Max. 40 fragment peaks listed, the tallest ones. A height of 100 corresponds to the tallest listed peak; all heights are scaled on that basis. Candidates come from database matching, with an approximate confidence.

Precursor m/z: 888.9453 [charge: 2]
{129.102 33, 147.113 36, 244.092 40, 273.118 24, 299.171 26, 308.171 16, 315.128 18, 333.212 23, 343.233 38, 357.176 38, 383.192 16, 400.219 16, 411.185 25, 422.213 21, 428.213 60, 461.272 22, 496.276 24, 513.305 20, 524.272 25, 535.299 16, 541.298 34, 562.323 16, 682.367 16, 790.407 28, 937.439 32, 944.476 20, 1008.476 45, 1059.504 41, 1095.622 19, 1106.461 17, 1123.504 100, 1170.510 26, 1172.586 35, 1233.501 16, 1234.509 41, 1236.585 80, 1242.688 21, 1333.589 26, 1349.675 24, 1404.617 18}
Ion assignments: 129.102 is y1-H2O, 147.113 is y1, 244.092 is int NE, 273.118 is int NTG, 299.171 is b3, 315.128 is int ANE, 333.212 is y3, 357.176 is int NEL, 400.219 is a4, 411.185 is b4-NH3, 428.213 is b4, 461.272 is y5, 513.305 is a5, 524.272 is b5-NH3, 541.298 is b5, 562.323 is y6, 790.407 is y8, 937.439 is y9, 944.476 is y10-CH4SO, 1008.476 is y10, 1059.504 is y11-CH4SO, 1123.504 is y11, 1172.586 is y12-CH4SO, 1236.585 is y12, 1349.675 is y13
Call: LANELLDAM[Oxidation]NNTGASVK
Match probability: 0.99
PTMs: oxidation on M9
Molecular formula: C73H125N21O28S
Calculated monoisotopic mass: 1775.8724 Da
Precursor error: +2.1 ppm
Explained intensity: 72%
Backbone bonds with an ion: 11 of 16
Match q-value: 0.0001
Probably co-isolated: LGHNLFGIYQKYPVK/2 at m/z 888.99, with 308.171 is b3, 343.233 is y3, 422.213 is b4, 535.299 is b5, 682.367 is b6, 1095.622 is y9, 1242.688 is y10

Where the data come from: The enzyme used for digestion was trypsin.